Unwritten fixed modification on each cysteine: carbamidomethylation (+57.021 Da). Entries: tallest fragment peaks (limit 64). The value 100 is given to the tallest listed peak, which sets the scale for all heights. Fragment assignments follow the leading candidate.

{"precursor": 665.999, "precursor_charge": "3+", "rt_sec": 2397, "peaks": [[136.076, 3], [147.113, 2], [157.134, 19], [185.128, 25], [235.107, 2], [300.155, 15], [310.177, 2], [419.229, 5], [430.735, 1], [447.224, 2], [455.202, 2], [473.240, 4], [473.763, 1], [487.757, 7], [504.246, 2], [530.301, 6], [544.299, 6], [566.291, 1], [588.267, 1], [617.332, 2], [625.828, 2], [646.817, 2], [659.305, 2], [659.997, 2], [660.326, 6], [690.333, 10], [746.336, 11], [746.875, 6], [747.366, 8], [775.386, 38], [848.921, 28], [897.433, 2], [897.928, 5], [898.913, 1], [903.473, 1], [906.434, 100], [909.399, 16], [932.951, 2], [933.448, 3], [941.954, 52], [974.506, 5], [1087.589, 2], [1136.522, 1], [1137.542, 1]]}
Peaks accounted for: 147.113 = y1 +K, 310.177 = y2 +Y, 473.240 = y3 +Y, 588.267 = y4 +D, 659.305 = y5 +A, 746.336 = y6 +S, 909.399 = y7 +Y, 455.202 = y7^2, 1136.522 = y9 +NI, 646.817 = y10^2 +R, 690.333 = y11^2 +S, 746.875 = y12^2 +L, 775.386 = y13^2 +G, 848.921 = y14^2 +F, 906.434 = y15^2 +D, 941.954 = y16^2 +A, 185.128 = b2 +IA, 300.155 = b3 +D, 447.224 = b4 +F, 504.246 = b5 +G, 617.332 = b6 +L, 430.735 = b8^2 +SR, 974.506 = b9 +N, 487.757 = b9^2, 1087.589 = b10 +I, 544.299 = b10^2, 625.828 = b11^2 +Y, 897.433 = y15-H2O^2, 897.928 = y15-NH3^2, 932.951 = y16-H2O^2, 933.448 = y16-NH3^2, 157.134 = a2, 419.229 = a4, 659.997 = precursor-H2O^3, 660.326 = precursor-NH3^3, 136.076 = Y immonium
Potential peptides:
#1 IADFGLSRNIYSADYYK, 99%
Modified residues: none
Molecular formula: C92H134N22O28
Calculated monoisotopic mass: 1994.9738 Da
Matched intensity: 95%
Neutral mass: 1994.975 Da
Residues the ladder does not order: none

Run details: Recorded for this sample: run type: standard. Ion dissociation was performed by HCD. These are synthetic peptides, not a digest.